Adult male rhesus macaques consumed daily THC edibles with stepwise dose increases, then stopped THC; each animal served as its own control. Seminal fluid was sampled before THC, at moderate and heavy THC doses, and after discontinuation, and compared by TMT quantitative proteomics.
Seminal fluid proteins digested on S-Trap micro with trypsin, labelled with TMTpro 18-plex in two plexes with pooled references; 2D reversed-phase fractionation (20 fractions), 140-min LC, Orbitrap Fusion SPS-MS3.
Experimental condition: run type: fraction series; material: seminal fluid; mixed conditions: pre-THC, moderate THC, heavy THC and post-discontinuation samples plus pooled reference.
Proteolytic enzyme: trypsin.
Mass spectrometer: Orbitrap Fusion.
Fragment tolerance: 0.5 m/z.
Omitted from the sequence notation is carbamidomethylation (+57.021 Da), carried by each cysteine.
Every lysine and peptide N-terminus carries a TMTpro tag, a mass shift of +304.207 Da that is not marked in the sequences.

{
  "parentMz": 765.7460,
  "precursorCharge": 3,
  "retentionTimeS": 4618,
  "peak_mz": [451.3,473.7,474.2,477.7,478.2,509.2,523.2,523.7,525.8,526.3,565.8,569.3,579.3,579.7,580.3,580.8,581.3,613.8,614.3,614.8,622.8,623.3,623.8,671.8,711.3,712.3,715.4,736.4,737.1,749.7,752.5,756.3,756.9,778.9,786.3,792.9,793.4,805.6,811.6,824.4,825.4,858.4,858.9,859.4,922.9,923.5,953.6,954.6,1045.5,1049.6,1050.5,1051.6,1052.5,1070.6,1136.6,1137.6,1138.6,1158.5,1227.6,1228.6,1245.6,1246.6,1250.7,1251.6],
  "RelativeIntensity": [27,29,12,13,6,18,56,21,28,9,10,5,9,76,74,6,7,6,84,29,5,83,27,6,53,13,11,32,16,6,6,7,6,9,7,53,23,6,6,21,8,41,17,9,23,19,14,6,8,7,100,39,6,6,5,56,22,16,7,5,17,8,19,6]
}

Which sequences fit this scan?
CLHACVISPEIMEK 0.99

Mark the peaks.
451.3 is y(1), 473.7 is b(5)^2+, 523.2 is b(6)^2+, 525.8 is y(6)^2+, 569.3 is y(7)^2+, 579.7 is b(7)^2+, 580.3 is y(2), 614.3 is b(8)-18^2+, 623.3 is b(8)^2+, 671.8 is b(9)^2+, 711.3 is y(3), 712.3 is y(3) iso1, 715.4 is b(3), 736.4 is b(10)^2+, 786.3 is b(4), 792.9 is b(11)^2+, 824.4 is y(4), 825.4 is y(4) iso1, 858.4 is b(12)^2+, 922.9 is b(13)^2+, 953.6 is y(5), 954.6 is y(5) iso1, 1045.5 is b(6), 1050.5 is y(6), 1051.6 is y(6) iso1, 1137.6 is y(7), 1138.6 is y(7) iso1, 1158.5 is b(7), 1227.6 is b(8)-18, 1228.6 is b(8)-18 iso1, 1245.6 is b(8), 1246.6 is b(8) iso1, 1250.7 is y(8), 1251.6 is y(8) iso1

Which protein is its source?
Complement factor H (CFH, H9H3P6), residues 1163 to 1176 (other genes whose proteins hold it: 1).

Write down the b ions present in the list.
b3, b4, b5, b6, b7, b8, b9, b10, b11, b12 and b13.